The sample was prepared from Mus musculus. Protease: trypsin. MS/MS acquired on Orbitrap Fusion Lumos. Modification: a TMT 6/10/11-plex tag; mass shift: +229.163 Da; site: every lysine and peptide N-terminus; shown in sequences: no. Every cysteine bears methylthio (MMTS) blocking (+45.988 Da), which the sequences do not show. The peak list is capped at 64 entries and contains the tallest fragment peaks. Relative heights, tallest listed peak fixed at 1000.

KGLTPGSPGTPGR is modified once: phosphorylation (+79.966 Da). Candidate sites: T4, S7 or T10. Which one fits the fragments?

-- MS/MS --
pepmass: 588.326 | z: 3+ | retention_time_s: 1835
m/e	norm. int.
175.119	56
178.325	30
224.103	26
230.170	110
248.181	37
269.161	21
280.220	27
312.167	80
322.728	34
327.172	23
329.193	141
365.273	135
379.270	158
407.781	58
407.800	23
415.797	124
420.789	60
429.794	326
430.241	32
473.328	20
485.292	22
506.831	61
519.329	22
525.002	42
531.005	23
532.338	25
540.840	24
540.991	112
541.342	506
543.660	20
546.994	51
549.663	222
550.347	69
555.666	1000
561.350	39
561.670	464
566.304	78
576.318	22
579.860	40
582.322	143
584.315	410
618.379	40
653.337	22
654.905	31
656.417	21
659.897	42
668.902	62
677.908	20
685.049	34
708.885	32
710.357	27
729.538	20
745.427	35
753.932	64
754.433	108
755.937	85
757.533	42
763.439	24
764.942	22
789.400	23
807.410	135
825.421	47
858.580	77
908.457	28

The modified site is S7, giving KGLTPGS[Phospho]PGTPGR. Ion evidence (b4++ at 429.794, b6++ at 506.831 and b4 at 858.580) fits S7, not T4. The observation of y4 at 430.241 and y6 at 584.315 is consistent with S7 and inconsistent with T10.

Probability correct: 0.99
Marked peaks:
| m/z | ion |
|---|---|
| 175.119 | y1 |
| 230.170 | cleaved tag |
| 312.167 | y3-NH3 |
| 322.728 | b2++ |
| 327.172 | y7-H3PO4++ |
| 329.193 | y3 |
| 379.270 | b3++ |
| 420.789 | b4-H2O++ |
| 429.794 | b4++ |
| 430.241 | y4 |
| 506.831 | b6++ |
| 541.342 | b7-H3PO4++ |
| 555.666 | precursor-H3PO4+++ |
| 566.304 | y6-H2O |
| 582.322 | precursor-H2O+++ |
| 584.315 | y6 |
| 618.379 | b9-H3PO4++ |
| 653.337 | y7-H3PO4 |
| 668.902 | b10-H3PO4++ |
| 708.885 | b10-H2O++ |
| 710.357 | y8-H3PO4 |
| 729.538 | a3 |
| 757.533 | b3 |
| 807.410 | y9-H3PO4 |
| 858.580 | b4 |
| 908.457 | y10-H3PO4 |